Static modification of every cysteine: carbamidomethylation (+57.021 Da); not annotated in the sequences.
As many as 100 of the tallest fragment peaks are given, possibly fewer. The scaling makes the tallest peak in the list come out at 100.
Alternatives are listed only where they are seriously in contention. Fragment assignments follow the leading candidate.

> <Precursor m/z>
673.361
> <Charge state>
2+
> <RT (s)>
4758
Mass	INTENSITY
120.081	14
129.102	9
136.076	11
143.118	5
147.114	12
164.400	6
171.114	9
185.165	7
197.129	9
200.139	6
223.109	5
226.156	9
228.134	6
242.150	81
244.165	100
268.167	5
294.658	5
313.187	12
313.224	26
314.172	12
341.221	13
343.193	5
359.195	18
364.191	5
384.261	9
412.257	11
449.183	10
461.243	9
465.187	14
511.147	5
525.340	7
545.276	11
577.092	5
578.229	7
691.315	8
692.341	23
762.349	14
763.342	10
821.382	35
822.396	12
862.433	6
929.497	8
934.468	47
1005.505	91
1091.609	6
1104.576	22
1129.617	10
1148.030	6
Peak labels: 147.11: y1 +K, 244.17: y2 +P, 359.20: y3 +D, 545.28: y4 +W, 692.34: y5 +F, 821.38: y6 +E, 934.47: y7 +L, 1005.51: y8 +A, 1104.58: y9 +V, 242.15: b3 +AGL, 341.22: b4 +V, 412.26: b5 +A, 525.34: b6 +L, 129.10: y1-18, 226.16: y2-18, 313.22: a4, 384.26: a5, 143.12: int. GL-28, 171.11: int. GL, 314.17: int. ALE, 449.18: int. FWD, 461.24: int. ALEF, 578.23: int. EFWD, 120.08: imm. F
Proposed peptide: AGLVALEFWDPK
Assignment confidence: very strong, 99%
Modifications: none | Calculated monoisotopic mass: 1344.7078 Da | Intensity explained: 76% | Bond coverage: 9 of 11 | Organism: Aspergillus oryzae | Measured neutral mass: 1344.707 Da | Residues the ladder does not order: A1-L3

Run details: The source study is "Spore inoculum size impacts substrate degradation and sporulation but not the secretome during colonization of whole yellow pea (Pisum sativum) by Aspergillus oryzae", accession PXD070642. The study covers Lathyrus oleraceus and Aspergillus oryzae RIB40. Sample details: material: aqueous extract of colonized pea; time: 7 days; medium: whole yellow pea (solid-state fermentation). Digestion enzyme: trypsin. The mass spectrometer used for acquisition was Orbitrap Exploris 480.